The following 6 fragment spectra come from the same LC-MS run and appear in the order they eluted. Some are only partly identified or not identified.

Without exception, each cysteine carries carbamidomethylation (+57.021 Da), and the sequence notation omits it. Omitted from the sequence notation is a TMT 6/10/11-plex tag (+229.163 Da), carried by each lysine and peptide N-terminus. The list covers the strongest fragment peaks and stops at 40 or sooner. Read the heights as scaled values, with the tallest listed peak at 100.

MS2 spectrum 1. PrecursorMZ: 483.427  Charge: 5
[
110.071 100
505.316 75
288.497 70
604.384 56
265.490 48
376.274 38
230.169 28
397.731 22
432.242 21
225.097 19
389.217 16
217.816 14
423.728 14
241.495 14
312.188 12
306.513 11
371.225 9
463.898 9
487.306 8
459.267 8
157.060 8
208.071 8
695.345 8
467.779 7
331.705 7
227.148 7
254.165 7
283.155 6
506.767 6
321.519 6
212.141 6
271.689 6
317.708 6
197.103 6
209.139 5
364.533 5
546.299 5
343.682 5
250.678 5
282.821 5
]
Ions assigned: 110.071 -> immonium H, 227.148 -> b3+++, 230.169 -> cleaved tag, 265.490 -> b4+++, 271.689 -> b2++, 331.705 -> b3-NH3++, 371.225 -> y4++, 376.274 -> y1, 389.217 -> b4-NH3++, 397.731 -> b4++, 432.242 -> b5-H3PO4++, 487.306 -> y2-H2O, 505.316 -> y2, 506.767 -> y7-H3PO4++, 546.299 -> b7-H3PO4++, 604.384 -> y3
First choice: RRHDS(+79.97)VENSDS(+79.97)HVEK - 0.50; RRHDS(+79.97)VENS(+79.97)DSHVEK - 0.50
These differ only in where the modification sits.

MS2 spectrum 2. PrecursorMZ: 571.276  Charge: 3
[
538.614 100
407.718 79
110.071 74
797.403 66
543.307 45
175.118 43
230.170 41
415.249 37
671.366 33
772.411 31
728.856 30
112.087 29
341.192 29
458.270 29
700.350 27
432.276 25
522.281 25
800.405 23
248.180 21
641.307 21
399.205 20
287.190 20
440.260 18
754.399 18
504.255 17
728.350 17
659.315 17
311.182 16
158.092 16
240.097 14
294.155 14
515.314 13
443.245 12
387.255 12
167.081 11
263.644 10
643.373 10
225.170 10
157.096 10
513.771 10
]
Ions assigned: 112.087 -> immonium R-NH3, 158.092 -> y1-NH3, 175.118 -> y1, 230.170 -> cleaved tag, 287.190 -> b1, 311.182 -> internal PGR, 341.192 -> y3-H3PO4, 387.255 -> a2, 407.718 -> y7-H3PO4++, 415.249 -> b2, 504.255 -> y4-H3PO4, 515.314 -> a3, 538.614 -> precursor-H3PO4+++, 543.307 -> b3, 643.373 -> a4, 671.366 -> b4, 772.411 -> a5, 800.405 -> b5
First choice: GQQQEPGRYPS(+79.97)R - 0.99
Calculated monoisotopic mass: 1710.8042 Da

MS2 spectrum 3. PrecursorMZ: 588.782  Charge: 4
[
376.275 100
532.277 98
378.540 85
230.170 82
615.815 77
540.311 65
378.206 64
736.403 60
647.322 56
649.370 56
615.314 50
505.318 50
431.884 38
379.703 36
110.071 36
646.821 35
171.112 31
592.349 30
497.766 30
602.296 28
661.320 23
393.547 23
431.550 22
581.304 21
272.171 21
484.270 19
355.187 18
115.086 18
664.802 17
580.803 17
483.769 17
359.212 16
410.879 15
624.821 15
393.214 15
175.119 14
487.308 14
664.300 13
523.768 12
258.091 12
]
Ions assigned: 110.071 -> immonium H, 230.170 -> cleaved tag, 359.212 -> b1, 376.275 -> y1, 379.703 -> b4++, 487.308 -> y2-H2O, 497.766 -> b6++, 505.318 -> y2, 532.277 -> b7-H3PO4++, 580.803 -> b8-H3PO4++, 581.304 -> b8-H3PO4++ 13C, 592.349 -> y3, 602.296 -> b3, 649.370 -> y4, 736.403 -> y5
First choice: EQDRVHS(+79.97)PCPTSGSEK - 0.99
Calculated monoisotopic mass: 2351.0983 Da

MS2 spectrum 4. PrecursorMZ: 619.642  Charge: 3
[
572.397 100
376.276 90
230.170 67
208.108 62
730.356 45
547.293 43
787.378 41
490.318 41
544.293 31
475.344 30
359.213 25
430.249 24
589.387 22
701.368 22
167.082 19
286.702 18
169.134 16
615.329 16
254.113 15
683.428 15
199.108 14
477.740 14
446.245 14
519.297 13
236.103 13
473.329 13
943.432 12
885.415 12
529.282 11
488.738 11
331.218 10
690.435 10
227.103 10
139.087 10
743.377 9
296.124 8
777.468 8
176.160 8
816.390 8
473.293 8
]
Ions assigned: 230.170 -> cleaved tag, 331.218 -> a1, 359.213 -> b1, 376.276 -> y1, 446.245 -> b2, 473.293 -> y2-NH3, 490.318 -> y2, 519.297 -> a3, 529.282 -> b3-H2O, 547.293 -> b3, 589.387 -> y3, 690.435 -> y4, 701.368 -> b5, 777.468 -> y5, 816.390 -> b6, 885.415 -> b7-H3PO4
First choice: ESTPGDS(+79.97)PSTVNK - 0.95
Calculated monoisotopic mass: 1855.8970 Da

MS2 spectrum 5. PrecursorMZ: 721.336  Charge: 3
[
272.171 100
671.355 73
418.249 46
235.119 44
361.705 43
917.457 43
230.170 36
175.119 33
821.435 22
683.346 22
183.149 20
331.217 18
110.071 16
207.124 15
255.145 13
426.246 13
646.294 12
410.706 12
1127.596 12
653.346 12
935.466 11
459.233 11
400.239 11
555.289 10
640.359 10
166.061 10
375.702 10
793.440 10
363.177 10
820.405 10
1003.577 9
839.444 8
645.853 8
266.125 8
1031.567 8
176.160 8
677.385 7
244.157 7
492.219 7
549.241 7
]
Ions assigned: 110.071 -> immonium H, 175.119 -> y1, 207.124 -> internal PH-CO, 230.170 -> cleaved tag, 235.119 -> internal PH, 255.145 -> y2-NH3, 266.125 -> internal HQ, 272.171 -> y2, 331.217 -> b1, 363.177 -> internal PHQ, 400.239 -> b2-H2O, 410.706 -> y7-H3PO4++, 418.249 -> b2, 426.246 -> y4-H3PO4, 459.233 -> y8-H3PO4++, 492.219 -> internal PHQE, 555.289 -> y5-H3PO4, 671.355 -> b5-H3PO4, 683.346 -> y6-H3PO4, 820.405 -> y7-H3PO4, 839.444 -> b7-H3PO4, 917.457 -> y8-H3PO4, 1127.596 -> y10-H3PO4
First choice: TSPSS(+79.97)PAPLPHQEAT(+79.97)PR - 0.75; TSPS(+79.97)SPAPLPHQEAT(+79.97)PR - 0.25
These differ only in where the modification sits.

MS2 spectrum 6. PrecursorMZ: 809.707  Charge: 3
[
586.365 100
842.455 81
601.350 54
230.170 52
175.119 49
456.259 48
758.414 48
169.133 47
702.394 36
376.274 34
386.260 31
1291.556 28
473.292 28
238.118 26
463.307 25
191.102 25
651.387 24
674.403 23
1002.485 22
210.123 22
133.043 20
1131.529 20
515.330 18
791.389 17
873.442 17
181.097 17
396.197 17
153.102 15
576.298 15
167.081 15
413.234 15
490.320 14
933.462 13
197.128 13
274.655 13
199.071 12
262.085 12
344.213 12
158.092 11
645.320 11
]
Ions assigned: 133.043 -> immonium C(cam), 158.092 -> y1-NH3, 169.133 -> internal PV-CO, 175.119 -> y1, 197.128 -> internal PV, 230.170 -> cleaved tag, 386.260 -> b2, 473.292 -> b3, 515.330 -> y5, 586.365 -> y6, 601.350 -> b4, 674.403 -> a5, 702.394 -> b5, 758.414 -> y8, 842.455 -> b7-H3PO4, 873.442 -> y9, 1002.485 -> y10, 1131.529 -> y11, 1291.556 -> y12
First choice: GVSQTGT(+79.97)PVCEEDGDAGLGIR - 0.98
Calculated monoisotopic mass: 2426.0988 Da

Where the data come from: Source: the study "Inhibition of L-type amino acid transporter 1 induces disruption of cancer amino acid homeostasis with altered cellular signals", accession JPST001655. The origin of the sample is Homo sapiens. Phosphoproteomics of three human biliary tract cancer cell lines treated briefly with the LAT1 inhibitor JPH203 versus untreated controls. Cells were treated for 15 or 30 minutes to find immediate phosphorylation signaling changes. Recorded for this sample: material: biliary tract cancer cells; strain: KKU-100; time: 30 min; extract: Fe(III)-IMAC phosphopeptide enrichment. Digestion enzyme: trypsin. Acquisition instrument: Q Exactive.